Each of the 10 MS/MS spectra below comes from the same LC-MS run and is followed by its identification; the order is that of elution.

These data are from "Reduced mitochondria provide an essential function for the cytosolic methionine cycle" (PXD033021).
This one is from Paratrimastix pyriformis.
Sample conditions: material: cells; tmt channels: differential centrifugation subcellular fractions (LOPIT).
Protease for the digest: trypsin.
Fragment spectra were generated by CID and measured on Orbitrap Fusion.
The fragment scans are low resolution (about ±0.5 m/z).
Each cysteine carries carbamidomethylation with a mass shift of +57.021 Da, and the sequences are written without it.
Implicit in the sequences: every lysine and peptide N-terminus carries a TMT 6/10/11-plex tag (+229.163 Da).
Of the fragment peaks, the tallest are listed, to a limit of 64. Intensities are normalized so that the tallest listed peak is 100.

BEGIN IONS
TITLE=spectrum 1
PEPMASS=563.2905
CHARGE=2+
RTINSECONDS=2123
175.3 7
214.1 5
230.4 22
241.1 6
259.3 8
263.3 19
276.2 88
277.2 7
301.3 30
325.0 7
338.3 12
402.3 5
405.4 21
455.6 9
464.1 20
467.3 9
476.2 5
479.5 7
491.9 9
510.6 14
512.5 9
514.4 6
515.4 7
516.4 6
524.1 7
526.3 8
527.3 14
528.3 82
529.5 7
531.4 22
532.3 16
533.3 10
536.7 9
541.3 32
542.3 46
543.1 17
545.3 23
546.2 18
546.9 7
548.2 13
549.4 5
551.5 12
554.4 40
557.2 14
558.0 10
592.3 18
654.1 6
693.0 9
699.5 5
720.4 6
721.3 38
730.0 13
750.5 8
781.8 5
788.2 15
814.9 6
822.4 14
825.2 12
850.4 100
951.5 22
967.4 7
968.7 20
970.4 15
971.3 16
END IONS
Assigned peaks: y(1)+ +R at 175.3, y(2)+ +T at 276.2, y(3)+ +E at 405.4, y(6)+ +YQE at 825.2, b(1)+ +A at 301.3, b(2)+ +Y at 464.1, b(3)+ +Q at 592.3, b(4)+ +E at 721.3, b(5)+ +E at 850.4, b(6)+ +T at 951.5, prec-H2O++ at 554.4
Possible peptides: {"AYQEETR": "98%"}
Protein match: Uncharacterized protein (PAPYR_10120, A0ABQ8UCE1) | Residues the ladder does not order: none

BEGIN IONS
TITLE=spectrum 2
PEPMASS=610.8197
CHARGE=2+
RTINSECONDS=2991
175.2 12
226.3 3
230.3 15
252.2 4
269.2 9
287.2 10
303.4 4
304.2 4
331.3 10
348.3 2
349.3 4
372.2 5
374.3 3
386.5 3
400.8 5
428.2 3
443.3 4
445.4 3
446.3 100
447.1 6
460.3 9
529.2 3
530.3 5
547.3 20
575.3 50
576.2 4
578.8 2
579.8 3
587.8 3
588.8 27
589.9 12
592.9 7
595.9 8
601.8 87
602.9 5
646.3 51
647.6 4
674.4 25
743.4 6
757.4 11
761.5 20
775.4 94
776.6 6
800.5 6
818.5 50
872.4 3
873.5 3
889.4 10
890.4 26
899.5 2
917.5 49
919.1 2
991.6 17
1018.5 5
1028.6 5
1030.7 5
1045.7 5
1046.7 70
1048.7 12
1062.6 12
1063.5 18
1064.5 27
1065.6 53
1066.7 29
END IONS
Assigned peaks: y(1)+ +R at 175.2, y(2)+ +E at 304.2, y(4)+ +GV at 460.3, y(6)+ +VS at 646.3, y(7)+ +E at 775.4, y(8)+ +D at 890.4, b(1)+ +T at 331.3, b(2)+ +D at 446.3, b(3)+ +E at 575.3, b(4)+ +V at 674.4, b(5)+ +S at 761.5, b(6)+ +G at 818.5, b(7)+ +V at 917.5, b(8)+ +E at 1046.7, y(2)-NH3+ at 287.2, y(4)-NH3+ at 443.3, y(5)-H2O+ at 529.2, y(5)-NH3+ at 530.3, y(7)-H2O+ at 757.4, y(8)-H2O+ at 872.4, y(8)-NH3+ at 873.5, b(2)-H2O+ at 428.2, b(5)-H2O+ at 743.4, b(6)-H2O+ at 800.5, b(7)-H2O+ at 899.5, b(8)-H2O+ at 1028.6, a(1)+ at 303.4, y(5)+ or a(3)+ at 547.3, prec-H2O++ at 601.8, b(2)+ 13C at 447.1, b(3)+ 13C at 576.2
Possible peptides: {"TDEVSGVER": "99%"}
Protein match: dihydropyrimidine dehydrogenase (NADP(+)) (PAPYR_2780, A0ABQ8UP25) | Residues the ladder does not order: none

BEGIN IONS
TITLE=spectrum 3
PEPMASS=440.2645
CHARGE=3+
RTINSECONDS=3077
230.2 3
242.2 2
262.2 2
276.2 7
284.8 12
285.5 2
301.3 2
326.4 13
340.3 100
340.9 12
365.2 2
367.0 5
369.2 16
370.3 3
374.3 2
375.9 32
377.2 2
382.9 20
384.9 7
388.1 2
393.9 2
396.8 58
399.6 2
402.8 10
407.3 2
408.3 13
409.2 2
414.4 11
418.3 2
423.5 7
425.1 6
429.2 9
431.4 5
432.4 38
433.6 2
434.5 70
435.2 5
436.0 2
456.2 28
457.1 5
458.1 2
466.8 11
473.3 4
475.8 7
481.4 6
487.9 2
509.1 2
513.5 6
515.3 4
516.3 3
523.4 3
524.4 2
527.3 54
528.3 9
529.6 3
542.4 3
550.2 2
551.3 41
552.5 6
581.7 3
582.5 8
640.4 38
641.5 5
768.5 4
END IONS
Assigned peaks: y(3)+ +PPR at 369.2, y(4)+ +S at 456.2, y(5)+ +A at 527.3, y(6)+ +L at 640.4, y(7)+ +Q at 768.5, y(7)++ at 384.9, b(3)+ +AIH at 551.3, b(3)++ at 276.2, b(5)++ +QL at 396.8, b(6)++ +A at 432.4, b(7)++ +S at 475.8, y(7)-H2O++ at 375.9, b(7)-H2O++ at 466.8, a(3)+ at 523.4, b(4)++ or y(9)+++ at 340.3, prec-H2O+++ at 434.5, y(3)+ 13C at 370.3, y(4)+ 13C at 457.1, y(5)+ 13C at 528.3, b(3)+ 13C at 552.5, y(6)+ 13C at 641.5
Possible peptides: {"AIHQLASPPR": "99%"}
Protein match: 6-deoxyerythronolide-B synthase EryA1 (PAPYR_2110, A0ABQ8UUU9) | Residues the ladder does not order: A1-H3, P8-R10

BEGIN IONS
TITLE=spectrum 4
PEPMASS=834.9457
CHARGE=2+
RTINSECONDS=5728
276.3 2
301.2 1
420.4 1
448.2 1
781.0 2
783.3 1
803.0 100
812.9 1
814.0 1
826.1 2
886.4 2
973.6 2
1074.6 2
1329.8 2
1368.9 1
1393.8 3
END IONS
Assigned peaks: y(2)+ +TR at 276.3, b(1)+ +A at 301.2, b(11)+ at 1393.8, a(2)+ at 420.4
Possible peptides: {"AFM(ox)TSPVTAIETR": "90%"}
Protein match: protein disulfide-isomerase (PAPYR_2003, A0ABQ8UVN5) | Residues the ladder does not order: F2-E11, T12-R13

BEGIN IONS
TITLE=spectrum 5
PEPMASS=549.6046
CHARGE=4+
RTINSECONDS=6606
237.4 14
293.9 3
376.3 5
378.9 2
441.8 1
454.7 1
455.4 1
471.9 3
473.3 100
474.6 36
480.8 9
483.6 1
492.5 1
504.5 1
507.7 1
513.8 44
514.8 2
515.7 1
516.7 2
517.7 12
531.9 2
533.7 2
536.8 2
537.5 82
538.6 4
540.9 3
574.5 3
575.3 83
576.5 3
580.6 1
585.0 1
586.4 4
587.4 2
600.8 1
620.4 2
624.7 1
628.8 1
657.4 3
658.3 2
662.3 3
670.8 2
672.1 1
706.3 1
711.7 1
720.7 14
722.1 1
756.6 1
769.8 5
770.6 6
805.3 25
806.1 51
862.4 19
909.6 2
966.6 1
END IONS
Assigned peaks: y(1)+ +K at 376.3, y(2)+ +P at 473.3, y(2)++ at 237.4, y(3)+ +L at 586.4, y(3)++ at 293.9, y(4)+ +A at 657.4, y(11)++ at 806.1, b(4)++ at 471.9, b(8)++ at 670.8, b(9)++ +V at 720.7, b(10)++ +V at 769.8, b(12)++ +AL at 862.4, y(3)+ 13C at 587.4, y(4)+ 13C at 658.3
Possible peptides: {"IIEKPEATVVALPK": "99%"}
Protein match: 60S ribosomal protein L13 (PAPYR_9281, A0ABQ8UEC2) | Residues the ladder does not order: I1-E3, P5-T8

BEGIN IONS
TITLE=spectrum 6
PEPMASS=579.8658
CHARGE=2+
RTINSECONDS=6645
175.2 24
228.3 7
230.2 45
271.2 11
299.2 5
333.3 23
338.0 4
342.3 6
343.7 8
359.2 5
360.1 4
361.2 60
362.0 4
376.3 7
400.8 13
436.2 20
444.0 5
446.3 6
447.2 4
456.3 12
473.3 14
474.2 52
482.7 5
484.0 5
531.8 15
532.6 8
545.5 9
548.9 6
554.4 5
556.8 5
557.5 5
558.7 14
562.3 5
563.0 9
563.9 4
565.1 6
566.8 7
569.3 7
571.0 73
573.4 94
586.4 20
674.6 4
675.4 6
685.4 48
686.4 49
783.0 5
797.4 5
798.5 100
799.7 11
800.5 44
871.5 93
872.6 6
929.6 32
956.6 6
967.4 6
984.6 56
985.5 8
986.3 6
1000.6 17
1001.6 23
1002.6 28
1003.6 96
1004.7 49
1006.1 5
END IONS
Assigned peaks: y(1)+ +R at 175.2, y(3)+ +AL at 359.2, y(4)+ +N at 473.3, y(5)+ +I at 586.4, y(6)+ +V at 685.4, y(7)+ +L at 798.5, b(1)+ +M at 361.2, b(2)+ +L at 474.2, b(3)+ +V at 573.4, b(4)+ +I at 686.4, b(5)+ +N at 800.5, b(6)+ +A at 871.5, b(7)+ +L at 984.6, y(2)-NH3+ at 271.2, y(3)-NH3+ at 342.3, y(5)-NH3+ at 569.3, a(1)+ at 333.3, a(2)+ at 446.3, a(3)+ at 545.5, a(7)+ at 956.6, b(2)-H2O+ or y(4)-NH3+ at 456.3, prec-H2O++ at 571.0, b(1)+ 13C at 362.0, y(7)+ 13C at 799.7, b(6)+ 13C at 872.6, b(7)+ 13C at 985.5
Possible peptides: {"MLVINALR": "99%"}
Protein match: Coatomer subunit beta (PAPYR_2611, A0ABQ8US33) | Residues the ladder does not order: none

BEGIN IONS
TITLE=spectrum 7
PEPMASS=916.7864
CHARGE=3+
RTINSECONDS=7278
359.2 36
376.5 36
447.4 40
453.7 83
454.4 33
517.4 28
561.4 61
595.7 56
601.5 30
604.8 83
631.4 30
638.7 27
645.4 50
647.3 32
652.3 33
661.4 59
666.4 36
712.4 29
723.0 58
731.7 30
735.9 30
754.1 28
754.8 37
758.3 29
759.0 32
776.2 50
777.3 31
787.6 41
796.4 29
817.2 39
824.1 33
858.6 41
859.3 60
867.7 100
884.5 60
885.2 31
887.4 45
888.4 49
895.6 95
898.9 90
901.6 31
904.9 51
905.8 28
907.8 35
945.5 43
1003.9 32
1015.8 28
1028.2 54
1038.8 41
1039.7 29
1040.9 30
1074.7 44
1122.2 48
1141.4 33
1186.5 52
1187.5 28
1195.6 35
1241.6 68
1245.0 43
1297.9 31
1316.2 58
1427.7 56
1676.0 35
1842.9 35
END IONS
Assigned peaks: y(3)+ +PSR at 359.2, y(5)+ +CF at 666.4, y(9)+ at 1241.6, y(10)+ +W at 1427.7, y(14)+ at 1842.9, y(17)++ +KGD at 1186.5, b(4)++ at 453.7, b(6)++ +SQ at 561.4, b(7)++ +S at 604.8, b(8)++ +I at 661.4, b(9)++ +W at 754.8, b(11)++ +TC at 885.2, b(14)++ +QWC at 1122.2, b(15)++ +F at 1195.6
Possible peptides: {"FKGDSQSIWTCQWCFPSR": "99%"}
Protein match: Uncharacterized protein (PAPYR_10294, A0ABQ8UDI0) | Residues the ladder does not order: K2-D4, S5-Q6, T10-C11, Q12-W13, P16-R18

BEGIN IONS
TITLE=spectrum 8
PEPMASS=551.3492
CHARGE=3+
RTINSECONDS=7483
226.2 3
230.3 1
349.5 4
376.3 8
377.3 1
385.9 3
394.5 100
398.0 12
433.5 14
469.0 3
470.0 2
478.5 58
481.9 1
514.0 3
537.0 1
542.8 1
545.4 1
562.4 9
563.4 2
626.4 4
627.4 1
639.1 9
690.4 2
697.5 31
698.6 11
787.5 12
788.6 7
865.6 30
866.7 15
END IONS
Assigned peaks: y(1)+ +K at 376.3, y(2)+ +W at 562.4, y(3)+ +Q at 690.4, y(4)+ +P at 787.5, y(4)++ at 394.5, y(6)++ +PA at 478.5, y(7)++ +A at 514.0, b(4)+ at 626.4, b(5)+ +A at 697.5, b(5)++ at 349.5, b(6)++ +P at 398.0, b(7)+ +A at 865.6, b(7)++ at 433.5, b(10)++ +PQW at 639.1, y(1)+ 13C at 377.3, y(2)+ 13C at 563.4, b(4)+ 13C at 627.4, b(5)+ 13C at 698.6, y(4)+ 13C at 788.6, b(7)+ 13C at 866.7
Possible peptides: {"VLALAPAPQWK": "99%"}
Residues the ladder does not order: V1-L4

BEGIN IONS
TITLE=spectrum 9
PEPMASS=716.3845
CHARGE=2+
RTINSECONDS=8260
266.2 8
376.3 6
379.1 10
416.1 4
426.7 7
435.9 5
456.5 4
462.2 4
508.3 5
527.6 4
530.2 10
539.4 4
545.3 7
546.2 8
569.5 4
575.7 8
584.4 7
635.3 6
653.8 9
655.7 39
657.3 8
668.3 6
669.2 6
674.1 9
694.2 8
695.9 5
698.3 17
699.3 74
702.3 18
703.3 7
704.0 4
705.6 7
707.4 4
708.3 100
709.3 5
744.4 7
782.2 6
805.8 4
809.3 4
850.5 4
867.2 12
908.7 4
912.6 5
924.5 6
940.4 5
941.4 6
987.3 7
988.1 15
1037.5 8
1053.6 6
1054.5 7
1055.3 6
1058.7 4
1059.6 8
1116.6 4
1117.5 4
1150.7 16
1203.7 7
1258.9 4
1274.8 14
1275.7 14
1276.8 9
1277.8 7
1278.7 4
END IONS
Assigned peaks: y(3)+ +FGR at 379.1, y(10)+ at 1058.7, y(10)++ at 530.2, b(5)+ at 635.3, b(8)+ +FSA at 940.4, b(9)+ +L at 1053.6, y(5)-H2O+ at 545.3, y(5)-NH3+ at 546.2, prec-NH3++ at 708.3
Possible peptides: {"SGGGFFSALFGR": "90%"}
Protein match: Mast cell surface antigen-1 (PAPYR_2747, A0ABQ8UVW8) | Residues the ladder does not order: S1-G2, G3-F5, F6-A8, F10-R12

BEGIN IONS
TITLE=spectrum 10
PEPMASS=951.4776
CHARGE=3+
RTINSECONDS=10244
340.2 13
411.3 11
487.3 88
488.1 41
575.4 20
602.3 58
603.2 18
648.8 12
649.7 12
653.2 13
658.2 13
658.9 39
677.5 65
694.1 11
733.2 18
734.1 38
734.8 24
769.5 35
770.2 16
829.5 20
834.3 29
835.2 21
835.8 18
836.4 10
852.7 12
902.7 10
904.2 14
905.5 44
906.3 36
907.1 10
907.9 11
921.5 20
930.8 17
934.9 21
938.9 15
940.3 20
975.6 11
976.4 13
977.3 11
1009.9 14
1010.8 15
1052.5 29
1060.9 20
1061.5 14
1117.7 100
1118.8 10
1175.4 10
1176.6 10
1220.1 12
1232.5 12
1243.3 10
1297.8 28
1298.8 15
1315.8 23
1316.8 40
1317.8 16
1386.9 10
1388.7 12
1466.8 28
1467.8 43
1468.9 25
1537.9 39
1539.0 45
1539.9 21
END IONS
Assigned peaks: y(4)+ at 487.3, y(5)+ +D at 602.3, y(7)+ +TM at 834.3, y(9)+ +AA at 976.4, y(13)++ at 694.1, y(16)++ +FGI at 852.7, b(10)++ at 677.5, b(11)+ +I at 1466.8, b(11)++ at 734.1, b(12)+ +A at 1537.9, b(12)++ at 769.5, b(15)++ +PIE at 938.9, b(18)++ +AAT at 1060.9, y(8)+ or b(6)+ at 905.5, y(19)++ or b(17)++ at 1009.9, y(5)+ 13C at 603.2, b(12)+ 13C at 1539.0
Possible peptides: {"VDQFDAPFFGIAPIEAATMDPSQR": "90%"}
Protein match: Narbonolide/10-deoxymethynolide synthase PikA1 (PAPYR_8948, A0ABQ8U9J5) | Residues the ladder does not order: V1-F8, F9-G10, P13-E15, P21-R24